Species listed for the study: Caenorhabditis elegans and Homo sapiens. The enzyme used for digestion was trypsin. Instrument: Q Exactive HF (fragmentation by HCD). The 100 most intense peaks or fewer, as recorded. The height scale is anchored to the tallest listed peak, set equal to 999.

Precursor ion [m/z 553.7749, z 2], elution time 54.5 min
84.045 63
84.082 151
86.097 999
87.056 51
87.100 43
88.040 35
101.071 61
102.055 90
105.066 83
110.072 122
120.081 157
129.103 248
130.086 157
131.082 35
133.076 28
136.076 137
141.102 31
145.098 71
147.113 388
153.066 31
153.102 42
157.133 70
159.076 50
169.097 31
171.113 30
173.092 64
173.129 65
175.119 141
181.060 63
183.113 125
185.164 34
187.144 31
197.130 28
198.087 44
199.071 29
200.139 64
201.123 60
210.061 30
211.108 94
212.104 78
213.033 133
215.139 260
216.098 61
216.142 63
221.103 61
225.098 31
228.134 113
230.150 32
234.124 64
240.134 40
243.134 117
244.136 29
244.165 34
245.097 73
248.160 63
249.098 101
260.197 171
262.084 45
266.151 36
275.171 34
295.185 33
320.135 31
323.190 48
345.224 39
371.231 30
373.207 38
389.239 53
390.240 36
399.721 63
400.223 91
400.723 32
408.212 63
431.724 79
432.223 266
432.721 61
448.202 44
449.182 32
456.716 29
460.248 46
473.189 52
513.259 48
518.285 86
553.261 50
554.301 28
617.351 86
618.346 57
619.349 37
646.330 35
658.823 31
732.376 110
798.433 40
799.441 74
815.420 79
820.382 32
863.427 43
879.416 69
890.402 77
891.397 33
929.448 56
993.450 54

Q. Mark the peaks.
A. y1 +K 147.113 | y2 +L 260.197 | y3 +E 389.239 | y4 +E 518.285 | y5 +V 617.351 | y6 +D 732.376 | y7 +M[Oxidation] 879.416 | y8 +N 993.450 | b2 +LN 228.134 | y1-H2O 129.103 | y1-NH3 130.086 | y3-H2O 371.231 | y7-CH4SO 815.420 | b2-NH3 211.108 | a2 200.139 | int. DVEE 473.189 | imm E-H2O 84.045 | imm K-NH3 84.082 | imm L/I 86.097 | imm N 87.056 | imm D 88.040 | imm E 102.055 | imm L/I 13C 87.100

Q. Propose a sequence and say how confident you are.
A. LNM[Oxidation]DVEELK [99%]

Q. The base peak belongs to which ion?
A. m/z: 86.097 | Ion: imm L/I | Description: the immonium ion of leucine or isoleucine

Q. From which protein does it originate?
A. DUF4476 domain-containing protein (CELE_R148.3, Q8ITY8, Caenorhabditis elegans), residues 941 to 949.

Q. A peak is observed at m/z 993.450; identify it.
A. m/z 993.450: y8, the last 8 residues (NMDVEELK), charge 1+.

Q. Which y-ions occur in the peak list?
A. y1, y2, y3, y4, y5, y6, y7 and y8.